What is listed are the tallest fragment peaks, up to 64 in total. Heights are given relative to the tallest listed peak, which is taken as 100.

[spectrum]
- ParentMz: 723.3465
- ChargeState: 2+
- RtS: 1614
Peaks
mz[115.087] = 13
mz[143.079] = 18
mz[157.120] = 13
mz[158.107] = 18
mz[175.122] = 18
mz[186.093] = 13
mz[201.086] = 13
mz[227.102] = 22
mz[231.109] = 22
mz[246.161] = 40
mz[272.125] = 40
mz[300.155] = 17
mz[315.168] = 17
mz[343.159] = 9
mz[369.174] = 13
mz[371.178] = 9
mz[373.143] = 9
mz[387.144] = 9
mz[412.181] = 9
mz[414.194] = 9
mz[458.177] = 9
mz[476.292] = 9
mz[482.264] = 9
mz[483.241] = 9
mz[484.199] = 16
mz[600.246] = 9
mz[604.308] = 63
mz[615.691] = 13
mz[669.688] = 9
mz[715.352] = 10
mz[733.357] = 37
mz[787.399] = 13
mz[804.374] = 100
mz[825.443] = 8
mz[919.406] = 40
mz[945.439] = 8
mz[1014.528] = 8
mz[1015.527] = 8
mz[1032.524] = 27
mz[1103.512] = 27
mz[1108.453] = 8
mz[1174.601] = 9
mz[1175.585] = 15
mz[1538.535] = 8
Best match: AAEAALDAEGATEAR (confident)
Modified residues: none
Molecular formula: C58H96N18O25
Precursor mass error: -0.7 ppm
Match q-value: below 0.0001
Protein: Phosphoenolpyruvate-protein phosphotransferase (Cgl1933, Q8NP83)
Position in protein: 543-557
Taxon: Corynebacterium glutamicum
Measured neutral mass: 1444.678 Da
Peak annotations: 115.087 [a(2)], 143.079 [b(2)], 175.122 [y(1)], 201.086 [AE internal], 246.161 [y(2)], 272.125 [b(3)], 300.155 [ALD internal], 343.159 [b(4)], 414.194 [b(5)], 604.308 [y(6)], 733.357 [y(7)], 804.374 [y(8)], 919.406 [y(9)], 1103.512 [y(11)]

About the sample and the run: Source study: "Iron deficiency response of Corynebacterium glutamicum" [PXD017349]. Sample origin: Corynebacterium glutamicum ATCC 13032. Digestion was done with trypsin. What were the spectra measured on? TripleTOF 6600.